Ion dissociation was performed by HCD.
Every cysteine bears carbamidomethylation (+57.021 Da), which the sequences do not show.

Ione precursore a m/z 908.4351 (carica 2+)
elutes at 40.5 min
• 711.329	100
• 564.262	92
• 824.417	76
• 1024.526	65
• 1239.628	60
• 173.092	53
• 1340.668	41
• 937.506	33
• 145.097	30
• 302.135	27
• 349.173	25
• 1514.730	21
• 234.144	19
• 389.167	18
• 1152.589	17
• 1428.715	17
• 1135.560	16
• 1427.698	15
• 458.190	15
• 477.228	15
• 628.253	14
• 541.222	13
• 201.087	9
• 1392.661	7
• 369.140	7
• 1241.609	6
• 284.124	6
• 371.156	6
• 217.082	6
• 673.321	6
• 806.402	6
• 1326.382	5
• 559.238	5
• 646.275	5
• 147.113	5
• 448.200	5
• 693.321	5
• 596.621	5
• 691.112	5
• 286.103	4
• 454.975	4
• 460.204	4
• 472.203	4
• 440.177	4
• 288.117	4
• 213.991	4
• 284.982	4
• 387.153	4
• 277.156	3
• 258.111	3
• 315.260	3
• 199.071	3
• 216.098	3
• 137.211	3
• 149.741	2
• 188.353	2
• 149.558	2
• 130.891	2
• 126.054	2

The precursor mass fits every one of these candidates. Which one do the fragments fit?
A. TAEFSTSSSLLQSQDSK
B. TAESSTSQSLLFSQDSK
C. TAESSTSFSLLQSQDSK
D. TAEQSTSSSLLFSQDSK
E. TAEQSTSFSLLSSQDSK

B. The matched b and y ions number 8 for A, 17 for B, 13 for C, 12 for D and 8 for E.

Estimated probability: 99%
Ion assignments: a2 = 145.097, y1 = 147.113, b2 = 173.092, int(ES-H2O) = 199.071, int(AE) = 201.087, int(SQ) = 216.098, int(ES) = 217.082, y2 = 234.144, b3-H2O = 284.124, int(AES) = 288.117, b3 = 302.135, y3 = 349.173, b4-H2O = 371.156, b4 = 389.167, b5-H2O = 458.190, y4-NH3 = 460.204, y4 = 477.228, b6-H2O = 559.238, y5 = 564.262, b7-H2O = 646.275, y6-H2O = 693.321, y6 = 711.329, y7-H2O = 806.402, y7 = 824.417, y8 = 937.506, y9 = 1024.526, y10-NH3 = 1135.560, y10 = 1152.589, y11 = 1239.628, y12 = 1340.668, y13 = 1427.698, y14 = 1514.730